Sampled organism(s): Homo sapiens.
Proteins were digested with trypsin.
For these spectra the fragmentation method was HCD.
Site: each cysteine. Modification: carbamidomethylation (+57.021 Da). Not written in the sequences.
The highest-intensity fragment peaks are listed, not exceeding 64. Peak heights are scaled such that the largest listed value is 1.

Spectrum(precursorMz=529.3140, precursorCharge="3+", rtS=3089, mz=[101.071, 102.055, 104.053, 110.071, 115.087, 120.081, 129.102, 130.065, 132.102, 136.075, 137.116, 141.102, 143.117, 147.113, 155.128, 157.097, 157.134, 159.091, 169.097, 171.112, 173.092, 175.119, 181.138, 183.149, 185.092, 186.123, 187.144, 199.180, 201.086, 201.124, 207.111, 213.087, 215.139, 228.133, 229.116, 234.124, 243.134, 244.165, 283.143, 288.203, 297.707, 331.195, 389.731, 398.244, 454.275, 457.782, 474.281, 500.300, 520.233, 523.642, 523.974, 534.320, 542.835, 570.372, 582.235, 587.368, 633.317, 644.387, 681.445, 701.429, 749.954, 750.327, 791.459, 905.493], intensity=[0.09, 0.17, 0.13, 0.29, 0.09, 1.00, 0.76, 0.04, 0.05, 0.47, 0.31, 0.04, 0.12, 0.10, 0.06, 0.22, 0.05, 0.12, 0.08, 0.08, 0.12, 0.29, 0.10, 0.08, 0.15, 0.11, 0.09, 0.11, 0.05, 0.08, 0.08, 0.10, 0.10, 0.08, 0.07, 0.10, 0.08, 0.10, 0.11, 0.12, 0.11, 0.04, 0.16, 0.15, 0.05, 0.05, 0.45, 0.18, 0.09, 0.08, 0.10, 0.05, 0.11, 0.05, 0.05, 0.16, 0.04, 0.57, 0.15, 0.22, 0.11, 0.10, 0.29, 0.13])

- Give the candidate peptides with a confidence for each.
  1) SPLRVKNFGIWLR: firm, 99%

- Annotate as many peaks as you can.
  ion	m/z
immonium F	120.081
int(GI-CO)	143.117
a2+	157.097
immonium W	159.091
int(GI)	171.112
y1+	175.119
b2+	185.092
y2+	288.203
b7-NH3++	389.731
b7++	398.244
b4+	454.275
y3+	474.281
b9++	500.300
parent-NH3+++	523.642
parent-NH3+++ 13C	523.974
y4+	587.368
y5+	644.387
b6+	681.445
y11++	701.429
y12++	749.954
y6+	791.459
y7+	905.493

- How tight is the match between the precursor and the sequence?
  Taking 529.3157 as the calculated m/z, the error equals -3.2 ppm.

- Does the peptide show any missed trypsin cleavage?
  Yes: after R4 and K6 (2 in all).

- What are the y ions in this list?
  y1, y2, y3, y4, y5, y6, y7, y11 and y12.